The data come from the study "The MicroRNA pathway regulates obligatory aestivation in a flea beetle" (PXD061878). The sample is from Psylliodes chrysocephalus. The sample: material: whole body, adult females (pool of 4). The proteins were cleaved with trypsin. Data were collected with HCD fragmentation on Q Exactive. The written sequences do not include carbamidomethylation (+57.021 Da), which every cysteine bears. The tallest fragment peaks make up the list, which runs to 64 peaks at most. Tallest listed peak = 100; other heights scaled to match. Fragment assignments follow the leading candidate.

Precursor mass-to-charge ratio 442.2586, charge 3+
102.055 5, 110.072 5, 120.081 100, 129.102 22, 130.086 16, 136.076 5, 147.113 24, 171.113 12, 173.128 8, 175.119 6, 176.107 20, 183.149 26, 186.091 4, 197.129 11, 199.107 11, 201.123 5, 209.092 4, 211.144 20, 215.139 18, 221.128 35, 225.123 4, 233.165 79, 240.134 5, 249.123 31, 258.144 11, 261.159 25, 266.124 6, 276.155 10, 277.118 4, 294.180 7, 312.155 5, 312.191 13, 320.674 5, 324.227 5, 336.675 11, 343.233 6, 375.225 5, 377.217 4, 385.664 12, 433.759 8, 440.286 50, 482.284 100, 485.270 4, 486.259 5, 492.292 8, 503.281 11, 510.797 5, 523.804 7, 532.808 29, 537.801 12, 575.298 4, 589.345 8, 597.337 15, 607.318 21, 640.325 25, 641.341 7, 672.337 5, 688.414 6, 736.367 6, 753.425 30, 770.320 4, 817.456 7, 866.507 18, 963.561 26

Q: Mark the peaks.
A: 147.113 (y1) | 276.155 (y2) | 375.225 (y3) | 503.281 (y4) | 320.674 (y5^2+) | 753.425 (y6) | 377.217 (y6^2+) | 866.507 (y7) | 433.759 (y7^2+) | 963.561 (y8) | 482.284 (y8^2+) | 532.808 (y9^2+) | 261.159 (b2) | 129.102 (y1-H2O) | 130.086 (y1-NH3) | 258.144 (y2-H2O) | 485.270 (y4-H2O) | 486.259 (y4-NH3) | 523.804 (y9-H2O^2+) | 597.337 (y10-H2O^2+) | 233.165 (a2) | 171.113 (internal TP-CO) | 183.149 (internal PL-CO) | 199.107 (internal TP) | 211.144 (internal PL) | 221.128 (internal FT-CO) | 249.123 (internal FT) | 266.124 (internal HQ) | 294.180 (internal TPL-H2O) | 312.191 (internal TPL) | 324.227 (internal PLL) | 492.292 (internal LLHQ) | 589.345 (internal PLLHQ) | 688.414 (internal PLLHQV) | 102.055 (E immonium) | 110.072 (H immonium) | 120.081 (F immonium)

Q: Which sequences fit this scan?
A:
1) IFTPLLHQVEK: 0.99

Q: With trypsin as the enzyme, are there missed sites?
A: None present.

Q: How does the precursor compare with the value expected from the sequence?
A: The m/z should be 442.2590 in theory, so the error is -0.8 ppm.